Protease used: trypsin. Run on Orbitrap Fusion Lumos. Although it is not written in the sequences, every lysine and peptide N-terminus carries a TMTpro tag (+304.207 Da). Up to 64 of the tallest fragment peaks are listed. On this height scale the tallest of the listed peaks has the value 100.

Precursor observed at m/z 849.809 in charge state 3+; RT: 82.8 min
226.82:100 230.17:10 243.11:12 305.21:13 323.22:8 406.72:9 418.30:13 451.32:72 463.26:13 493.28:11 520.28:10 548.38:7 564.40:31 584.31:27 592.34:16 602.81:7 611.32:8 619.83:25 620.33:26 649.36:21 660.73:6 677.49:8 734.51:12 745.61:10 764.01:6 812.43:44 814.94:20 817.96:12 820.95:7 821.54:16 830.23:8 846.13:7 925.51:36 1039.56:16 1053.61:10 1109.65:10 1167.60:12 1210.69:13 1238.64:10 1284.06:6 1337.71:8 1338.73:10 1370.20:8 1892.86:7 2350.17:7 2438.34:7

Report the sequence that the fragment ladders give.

The uncharged mass of the precursor at m/z 849.809 (3+) is 2546.405 Da.

The y ladder begins at 19.018 (water plus a proton) and is read from the C-terminus:
y1 451.32: +432.30 = K(+304.21)
y2 564.40: +113.08 = L/I
y3 677.49: +113.09 = L/I
y4 734.51: +57.02 = G
y5 821.54: +87.03 = S
y? 1109.65: +288.11 = residues left unassigned
y? 1210.69: +101.04 = T
Step from the last y ion to MH+: 1336.72 = residues left unassigned

b-ion ladder, read starting at the N-terminus, from a single proton (1.007):
b2 493.28: +492.27 = possibly G + M, or S + T, after taking off the terminal +304.21 (order not shown)
b3 592.34: +99.06 = V
b4 649.36: +57.02 = G
b5 812.43: +163.07 = Y
b6 925.51: +113.08 = L/I
b7 1039.56: +114.05 = N
b8 1167.60: +128.04 = Q
b9 1238.64: +71.04 = A
b10 1337.71: +99.07 = V

That gives [492.27]VGYLNQAVT[288.11]SGLLK; these steps do not settle the rest. Mass does not tell L from I, so L stands for either.

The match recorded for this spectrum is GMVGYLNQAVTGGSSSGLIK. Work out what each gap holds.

Gap 492.27 -> [TMTpro]-GM (492.269)
Gap 288.11 -> GGSS (288.107)
Its calculated mass is 2546.402 Da, and the precursor gives 2546.405.

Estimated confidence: 0.99
Fragment ions:
451.32,y1
812.43,b5
925.51,b6
564.40,y2
649.36,b4
1039.56,b7
821.54,y5
592.34,b3
305.21,cleaved tag
1210.69,y10
734.51,y4
243.11,int NQ
1167.60,b8
493.28,b2
1109.65,y9
1238.64,b9
1338.73,b10 13C
677.49,y3
1337.71,b10